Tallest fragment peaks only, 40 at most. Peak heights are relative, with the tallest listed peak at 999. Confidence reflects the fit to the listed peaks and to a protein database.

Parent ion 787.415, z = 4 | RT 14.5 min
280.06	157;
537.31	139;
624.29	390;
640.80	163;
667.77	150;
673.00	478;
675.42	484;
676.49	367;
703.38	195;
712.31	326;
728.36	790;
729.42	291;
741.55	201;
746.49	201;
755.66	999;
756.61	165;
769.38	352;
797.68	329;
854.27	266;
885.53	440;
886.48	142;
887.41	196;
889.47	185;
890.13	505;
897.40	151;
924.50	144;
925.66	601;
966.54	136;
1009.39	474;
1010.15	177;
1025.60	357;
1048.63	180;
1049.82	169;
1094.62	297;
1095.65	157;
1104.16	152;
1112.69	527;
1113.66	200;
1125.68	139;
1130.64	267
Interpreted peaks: b7-H2O = 728.36 | b11-H2O = 1112.69 | y5 = 675.42 | y18^2 = 1009.39 | y7 = 885.53 | b10-H2O = 1025.60 | y13^2 = 797.68 | b7-H2O isotope = 729.42 | b11 = 1130.64 | y14^2 = 854.27 | b7 = 746.49 | b11-H2O isotope = 1113.66 | y15^2 = 889.47 | y8 = 1048.63 | b9-H2O = 924.50 | y7 isotope = 886.48
Proposed peptides:
#1 SM[+15.9949]TPVDVPVTSPAAAILPVHVYPLPQQM[+15.9949]R - strong
Modified residues: oxidation on M2 and oxidation on M28
Chemical formula: C141H228N36O41S2
Calculated mass: 3145.6304 Da
Explained intensity: 44%
Backbone bonds with an ion: 8 of 28
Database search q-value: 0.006
Protein: Caprin family member 2 (Caprin2, A0ABK0M449)
Position in protein: 961-989
Neutral mass: 3145.631 Da

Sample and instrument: Sample: Rattus norvegicus. The sample: strain: CHO; material: cells; genotype: stable expression of RNG140-GFP; treatment: anti-GFP immunoprecipitation; extract: immunoprecipitate, in-gel trypsin digest. The protein sample was treated with trypsin for digestion. Instrument = LTQ Orbitrap Elite. Low-resolution MS/MS; allow 0.5 m/z on fragment masses.